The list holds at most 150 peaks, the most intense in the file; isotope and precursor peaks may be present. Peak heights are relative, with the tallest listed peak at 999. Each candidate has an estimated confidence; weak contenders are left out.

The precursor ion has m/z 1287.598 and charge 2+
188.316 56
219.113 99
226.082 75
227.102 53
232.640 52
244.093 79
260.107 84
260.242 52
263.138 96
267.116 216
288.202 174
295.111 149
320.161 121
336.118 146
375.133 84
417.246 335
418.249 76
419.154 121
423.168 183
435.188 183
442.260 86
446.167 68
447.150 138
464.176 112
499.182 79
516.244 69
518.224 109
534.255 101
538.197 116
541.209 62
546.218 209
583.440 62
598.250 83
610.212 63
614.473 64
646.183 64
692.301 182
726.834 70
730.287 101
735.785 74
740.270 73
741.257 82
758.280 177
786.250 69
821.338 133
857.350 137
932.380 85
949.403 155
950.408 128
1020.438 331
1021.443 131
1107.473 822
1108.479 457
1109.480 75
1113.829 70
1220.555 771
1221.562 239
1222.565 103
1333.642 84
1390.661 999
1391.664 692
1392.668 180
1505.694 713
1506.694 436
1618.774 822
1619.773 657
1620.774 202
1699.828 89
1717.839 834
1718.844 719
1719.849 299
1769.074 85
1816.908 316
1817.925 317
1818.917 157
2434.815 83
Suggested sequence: YMQDGYVVLDGLLSAQEC[Carbamidomethyl]DELR
How sure: 99%
Runners-up: -
Molecular formula: C110H172N28O39S2
Monoisotopic mass: 2573.1778 Da
Backbone bonds with an ion: 17 of 21
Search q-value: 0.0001
Protein match: Phytanoyl-CoA dioxygenase domain-containing protein 1 (PHYHD1, A0A671W6S3)
Location: 26-47
Neutral mass: 2573.181 Da
Residues whose order the peaks leave open: Y1-M2, G5-Y6, C18-D19, L21-R22
Fragment assignments:
int. QD: 244.093
int. MQ: 260.107
int. YV: 263.138
a2: 267.116
y2: 288.202
b2: 295.111
int. GYV: 320.161
int. DGY: 336.118
int. MQD: 375.133
y3: 417.246
y3 M+1: 418.249
b3: 423.168
int. DGYV: 435.188
int. QDGY: 464.176
b4: 538.197
y5: 692.301
a6: 730.287
b6-H2O: 740.270
b6-NH3: 741.257
b6: 758.280
y6: 821.338
b7: 857.350
y7-NH3: 932.380
y7: 949.403
y7 M+1: 950.408
y8: 1020.438
y8 M+1: 1021.443
y9: 1107.473
y9 M+1: 1108.479
y9 M+2: 1109.480
y10: 1220.555
y10 M+1: 1221.562
y10 M+2: 1222.565
y11: 1333.642
y12: 1390.661
y12 M+1: 1391.664
y12 M+2: 1392.668
y13: 1505.694
y13 M+1: 1506.694
y14: 1618.774
y14 M+1: 1619.773
y14 M+2: 1620.774
y15-H2O: 1699.828
y15: 1717.839
y15 M+1: 1718.844
y15 M+2: 1719.849
y16: 1816.908
y16 M+1: 1817.925
y16 M+2: 1818.917

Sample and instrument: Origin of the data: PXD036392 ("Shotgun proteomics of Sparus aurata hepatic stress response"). The sample was obtained from Sparus aurata. Sample conditions: material: liver; trial: net handling; time: 45 days. Peptides were produced with trypsin as the protease. MS/MS acquired on Q Exactive.